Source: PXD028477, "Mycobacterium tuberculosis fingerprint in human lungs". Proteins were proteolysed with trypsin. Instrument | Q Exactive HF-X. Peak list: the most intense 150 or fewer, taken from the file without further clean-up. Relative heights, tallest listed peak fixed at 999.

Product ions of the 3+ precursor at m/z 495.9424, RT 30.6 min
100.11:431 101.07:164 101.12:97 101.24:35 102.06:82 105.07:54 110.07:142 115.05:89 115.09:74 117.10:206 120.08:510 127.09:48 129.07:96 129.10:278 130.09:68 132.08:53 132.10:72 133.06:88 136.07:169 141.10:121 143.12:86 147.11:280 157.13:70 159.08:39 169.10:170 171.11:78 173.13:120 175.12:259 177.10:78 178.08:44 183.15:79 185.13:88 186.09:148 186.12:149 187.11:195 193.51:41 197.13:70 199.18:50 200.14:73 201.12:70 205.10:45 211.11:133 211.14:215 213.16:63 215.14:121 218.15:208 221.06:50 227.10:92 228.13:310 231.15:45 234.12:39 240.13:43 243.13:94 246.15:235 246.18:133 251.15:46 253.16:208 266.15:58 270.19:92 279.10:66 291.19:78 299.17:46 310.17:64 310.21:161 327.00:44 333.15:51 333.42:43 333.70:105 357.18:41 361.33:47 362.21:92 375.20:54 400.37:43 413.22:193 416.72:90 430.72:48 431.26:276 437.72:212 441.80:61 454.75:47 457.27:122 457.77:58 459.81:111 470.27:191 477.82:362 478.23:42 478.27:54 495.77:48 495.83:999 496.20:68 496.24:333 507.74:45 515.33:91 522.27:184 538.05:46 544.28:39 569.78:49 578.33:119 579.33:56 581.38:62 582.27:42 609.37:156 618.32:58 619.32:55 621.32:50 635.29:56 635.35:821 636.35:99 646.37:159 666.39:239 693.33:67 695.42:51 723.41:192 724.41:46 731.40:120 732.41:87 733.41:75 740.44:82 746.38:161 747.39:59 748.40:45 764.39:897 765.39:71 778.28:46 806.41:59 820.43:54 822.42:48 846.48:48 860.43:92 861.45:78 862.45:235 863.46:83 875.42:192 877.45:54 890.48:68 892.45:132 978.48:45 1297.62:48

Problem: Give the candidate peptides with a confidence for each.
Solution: LRPELGGQGFGQVK (confident)

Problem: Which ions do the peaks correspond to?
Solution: 635.35 = y6+, 120.08 = Imm-F, 228.13 = int. LGG, 147.11 = y1+, 129.10 = y1-H2O+, 431.26 = y4+, 175.12 = b3-H2O++, 666.39 = b6+, 253.16 = b2-NH3+, 723.41 = b7+, 101.07 = Imm-Q, 746.38 = y7-NH3+, 609.37 = b5+, 246.18 = y2+, 578.33 = y5+, 333.70 = b6++, 636.35 = y6+ iso1, 270.19 = b2+, 860.43 = y9-NH3+, 362.21 = b7++, 102.06 = Imm-E, 890.48 = b9-H2O+, 130.09 = y1-NH3+, 581.38 = a5+, 618.32 = y6-NH3+, 579.33 = y5+ iso1, 877.45 = y9+, 820.43 = y8+, 478.27 = b4-H2O+, 695.42 = a7+, 333.15 = int. QGF, 127.09 = b2-NH3++, 430.72 = y9-NH3++, 454.75 = b9++, 724.41 = b7+ iso1, 240.13 = b4-NH3++, 357.18 = int. ELGG